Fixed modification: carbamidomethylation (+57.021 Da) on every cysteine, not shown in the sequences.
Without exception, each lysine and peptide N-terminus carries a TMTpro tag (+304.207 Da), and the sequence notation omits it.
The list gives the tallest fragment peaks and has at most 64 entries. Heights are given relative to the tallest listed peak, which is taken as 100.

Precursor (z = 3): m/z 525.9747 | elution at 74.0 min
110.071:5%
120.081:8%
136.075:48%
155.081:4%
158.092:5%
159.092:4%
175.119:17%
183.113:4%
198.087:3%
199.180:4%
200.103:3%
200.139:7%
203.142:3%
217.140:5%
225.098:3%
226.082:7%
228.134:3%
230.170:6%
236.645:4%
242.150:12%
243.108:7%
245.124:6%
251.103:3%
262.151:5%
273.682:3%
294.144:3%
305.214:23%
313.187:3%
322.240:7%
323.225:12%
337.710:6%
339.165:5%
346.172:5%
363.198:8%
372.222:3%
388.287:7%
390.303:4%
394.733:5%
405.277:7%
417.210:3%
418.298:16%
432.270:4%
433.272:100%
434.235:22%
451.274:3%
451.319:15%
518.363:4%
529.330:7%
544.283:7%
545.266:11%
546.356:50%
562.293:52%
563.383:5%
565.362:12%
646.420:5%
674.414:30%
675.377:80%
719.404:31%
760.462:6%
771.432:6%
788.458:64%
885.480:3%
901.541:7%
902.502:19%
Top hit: QLQNIIQATSR (confidence 99%)
Modifications: only the fixed ones | Formula: C61[13C]7H119N19[15N]2O21 | Calculated mass: 1574.9065 Da | Mass error: -2.7 ppm | Taxon: Homo sapiens | Precursor neutral mass: 1574.902 Da | Order not fixed by the main ion series: none
Fragment annotation: {"y1-NH3": 158.092, "y1": 175.119, "QA internal": 200.103, "NI-CO internal": 200.139, "NI internal": 228.134, "LQ internal": 242.150, "QN internal": 243.108, "y2-NH3": 245.124, "y2": 262.151, "whole tag": 305.214, "IQA internal": 313.187, "y3-NH3": 346.172, "y3": 363.198, "y7(2+)": 394.733, "a1": 405.277, "y4-NH3": 417.210, "b1": 433.272, "y4": 434.235, "a2": 518.363, "b2-NH3": 529.330, "y5-H2O": 544.283, "y5-NH3": 545.266, "b2": 546.356, "y5": 562.293, "a3": 646.420, "b3": 674.414, "y6": 675.377, "a4": 760.462, "b4-NH3": 771.432, "b4": 788.458, "y8-NH3": 885.480, "b5": 901.541, "y8": 902.502}

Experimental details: The analysed material came from Homo sapiens. Proteins were proteolysed with trypsin. Acquisition: HCD on Orbitrap Exploris 480.